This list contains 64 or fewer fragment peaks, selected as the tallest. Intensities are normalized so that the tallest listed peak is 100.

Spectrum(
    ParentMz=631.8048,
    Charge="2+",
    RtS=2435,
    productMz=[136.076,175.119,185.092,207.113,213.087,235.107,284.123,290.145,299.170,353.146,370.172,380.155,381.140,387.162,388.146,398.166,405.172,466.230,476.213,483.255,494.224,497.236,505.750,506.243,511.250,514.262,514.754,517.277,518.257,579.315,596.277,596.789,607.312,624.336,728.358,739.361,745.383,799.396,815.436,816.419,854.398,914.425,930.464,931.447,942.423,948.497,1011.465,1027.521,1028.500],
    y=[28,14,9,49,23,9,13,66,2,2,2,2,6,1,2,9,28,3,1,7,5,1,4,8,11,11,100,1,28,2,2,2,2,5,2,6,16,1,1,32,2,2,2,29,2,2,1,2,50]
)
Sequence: AYPDANLLN(+0.98)DR
Probability: 99%
Alternative assignments: none
PTMs: deamidation on N9
Formula: C54H83N15O20
Monoisotopic mass: 1261.5939 Da
Precursor error: +0.9 ppm
Explained intensity: 90%
Backbone bonds with an ion: 8 of 10
Source protein: G1/S-specific cyclin-D1 (CCND1, P24385)
Protein's organism: Homo sapiens
Order not fixed by the main ion series: A1-Y2, N6-L7
Matched peaks:
136.076  imm. Y
175.119  y1
185.092  PD-28 internal
207.113  a2
213.087  PD internal
235.107  b2
284.123  PDA internal
290.145  y2
299.170  ANL internal
387.162  y3-18
388.146  y3-17
398.166  PDAN internal
405.172  y3
466.230  y8(2+)
505.750  y9-18(2+)
506.243  y9-17(2+)
511.250  PDANL internal
514.754  y9(2+)
518.257  y4
624.336  PDANLL internal
728.358  y6-17
745.383  y6
799.396  y7-17
816.419  y7
914.425  y8-17
931.447  y8
1011.465  y9-17
1028.500  y9

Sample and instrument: Sample organism: Homo sapiens. For digestion, trypsin was used. How were the ions fragmented? By HCD.